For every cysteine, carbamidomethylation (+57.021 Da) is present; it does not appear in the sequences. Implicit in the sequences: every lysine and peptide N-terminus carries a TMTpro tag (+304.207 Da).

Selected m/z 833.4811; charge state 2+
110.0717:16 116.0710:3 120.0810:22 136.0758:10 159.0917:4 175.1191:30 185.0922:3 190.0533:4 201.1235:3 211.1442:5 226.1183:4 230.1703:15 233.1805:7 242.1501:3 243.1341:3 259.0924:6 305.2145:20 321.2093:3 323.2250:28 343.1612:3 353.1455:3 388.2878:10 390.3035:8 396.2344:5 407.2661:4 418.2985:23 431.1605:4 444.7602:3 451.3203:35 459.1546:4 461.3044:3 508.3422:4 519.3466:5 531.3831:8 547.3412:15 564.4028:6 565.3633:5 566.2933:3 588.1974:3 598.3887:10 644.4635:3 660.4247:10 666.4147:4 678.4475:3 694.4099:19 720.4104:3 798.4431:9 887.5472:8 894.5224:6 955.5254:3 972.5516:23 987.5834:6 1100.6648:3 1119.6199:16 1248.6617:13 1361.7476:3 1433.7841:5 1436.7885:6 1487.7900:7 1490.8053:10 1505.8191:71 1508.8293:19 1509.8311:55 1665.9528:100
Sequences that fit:
* LEFPPVLYLDR: firm
Precursor error: +0.8 ppm
Explained intensity: 43%
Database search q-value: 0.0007
Measured neutral mass: 1664.948 Da
Stretches of unproven order: P4-V6, Y8-D10
Ion assignments:
110.0717 16 ?
116.0710 3 ?
120.0810 22 imm F
136.0758 10 imm Y
159.0917 4 ?
175.1191 30 y1
185.0922 3 ?
190.0533 4 ?
201.1235 3 ?
211.1442 5 ?
226.1183 4 ?
230.1703 15 ?
233.1805 7 ?
242.1501 3 ?
243.1341 3 ?
259.0924 6 ?
305.2145 20 tag ion
321.2093 3 ?
323.2250 28 ?
343.1612 3 ?
353.1455 3 ?
388.2878 10 ?
390.3035 8 a1
396.2344 5 ?
407.2661 4 int PPVL
418.2985 23 b1
431.1605 4 ?
444.7602 3 ?
451.3203 35 ?
459.1546 4 ?
461.3044 3 ?
508.3422 4 ?
519.3466 5 a2
531.3831 8 ?
547.3412 15 b2
564.4028 6 ?
565.3633 5 ?
566.2933 3 y4
588.1974 3 ?
598.3887 10 ?
644.4635 3 ?
660.4247 10 ?
666.4147 4 a3
678.4475 3 ?
694.4099 19 b3
720.4104 3 ?
798.4431 9 ?
887.5472 8 ?
894.5224 6 ?
955.5254 3 y8-NH3
972.5516 23 y8
987.5834 6 b6
1100.6648 3 b7
1119.6199 16 y9
1248.6617 13 y10
1361.7476 3 ?
1433.7841 5 ?
1436.7885 6 ?
1487.7900 7 ?
1490.8053 10 ?
1505.8191 71 ?
1508.8293 19 ?
1509.8311 55 ?
1665.9528 100 precursor

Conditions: Organism(s): Python bivittatus. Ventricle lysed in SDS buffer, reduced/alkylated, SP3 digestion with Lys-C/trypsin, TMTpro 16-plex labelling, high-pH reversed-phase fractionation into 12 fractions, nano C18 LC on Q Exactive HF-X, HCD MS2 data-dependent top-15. The sample: material: heart ventricle tissue; mixed: pooled feeding timepoints (TMT multiplex). Enzyme: trypsin. Source instrument: Q Exactive HF-X. Processing: isotope clusters collapsed and converted to charge 1; other peaks left as measured.